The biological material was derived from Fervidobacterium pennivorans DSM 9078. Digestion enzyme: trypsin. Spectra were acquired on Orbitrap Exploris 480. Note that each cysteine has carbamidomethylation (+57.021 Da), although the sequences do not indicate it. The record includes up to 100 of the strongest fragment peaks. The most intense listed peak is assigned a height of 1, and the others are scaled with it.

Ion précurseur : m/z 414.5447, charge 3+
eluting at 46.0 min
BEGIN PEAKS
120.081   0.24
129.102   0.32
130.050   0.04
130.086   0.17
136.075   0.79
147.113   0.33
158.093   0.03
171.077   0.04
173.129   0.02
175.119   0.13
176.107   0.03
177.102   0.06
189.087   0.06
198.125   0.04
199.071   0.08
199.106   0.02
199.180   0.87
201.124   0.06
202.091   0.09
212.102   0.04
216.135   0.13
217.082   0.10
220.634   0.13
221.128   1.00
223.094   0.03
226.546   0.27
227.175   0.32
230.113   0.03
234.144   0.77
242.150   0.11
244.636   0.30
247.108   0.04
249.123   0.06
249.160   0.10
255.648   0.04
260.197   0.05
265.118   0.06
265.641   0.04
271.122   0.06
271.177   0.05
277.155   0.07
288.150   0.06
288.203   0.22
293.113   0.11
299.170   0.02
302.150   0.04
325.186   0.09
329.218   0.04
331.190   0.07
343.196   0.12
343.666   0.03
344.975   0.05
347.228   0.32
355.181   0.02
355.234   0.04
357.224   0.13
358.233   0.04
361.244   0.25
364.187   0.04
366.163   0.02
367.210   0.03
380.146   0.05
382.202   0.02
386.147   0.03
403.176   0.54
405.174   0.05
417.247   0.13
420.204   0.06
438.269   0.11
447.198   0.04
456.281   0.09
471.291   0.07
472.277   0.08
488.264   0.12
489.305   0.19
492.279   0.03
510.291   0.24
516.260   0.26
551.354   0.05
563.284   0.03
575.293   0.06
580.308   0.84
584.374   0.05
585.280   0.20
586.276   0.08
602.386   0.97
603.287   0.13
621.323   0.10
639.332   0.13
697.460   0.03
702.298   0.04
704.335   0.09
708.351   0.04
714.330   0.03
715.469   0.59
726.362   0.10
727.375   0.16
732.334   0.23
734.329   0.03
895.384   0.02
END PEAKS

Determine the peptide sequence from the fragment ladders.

The 3+ precursor at m/z 414.5447 corresponds to a neutral mass of 1240.612 Da.

y-ion series, C-terminus onward, starting at 19.018 (water plus a proton):
y1 147.113: +128.095 = K
y2 234.144: +87.031 = S
y3 347.228: +113.084 = L/I
y4 510.291: +163.063 = Y
y5 639.332: +129.041 = E
y6 726.362: +87.030 = S
Beyond the last y ion, up to the whole peptide (MH+): 515.26 = an unread stretch

b series, read from the N-terminus, starting from a proton (1.007):
b2 288.150: +287.143 = a gap that fits M + R, or T + W (order open)
b3 403.176: +115.026 = D
b4 516.260: +113.084 = L/I
b5 603.287: +87.027 = S
b6 732.334: +129.047 = E

So far the sequence reads (287.143 Da)DLSEYLSK, with masses in place of the unread parts. L = Leu or Ile.

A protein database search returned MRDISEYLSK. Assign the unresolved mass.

287.143: MR, 287.142 by calculation
The whole peptide comes to 1240.612 Da, against 1240.612 measured.

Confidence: 0.99
Peak assignments:
y1-18: 129.10
y1-17: 130.09
imm Y: 136.08
y1: 147.11
b3^2: 202.09
y2-18: 216.14
y2: 234.14
y4^2: 255.65
b2-17: 271.12
b2: 288.15
b5^2: 302.15
y3-18: 329.22
y3: 347.23
YLS internal: 364.19
SEY internal: 380.15
b3-17: 386.15
b3: 403.18
a4: 488.26
y4-18: 492.28
y4: 510.29
b4: 516.26
a5: 575.29
b5-18: 585.28
b5: 603.29
y5-18: 621.32
y5: 639.33
a6: 704.34
y6-18: 708.35
b6-18: 714.33
y6: 726.36
b6: 732.33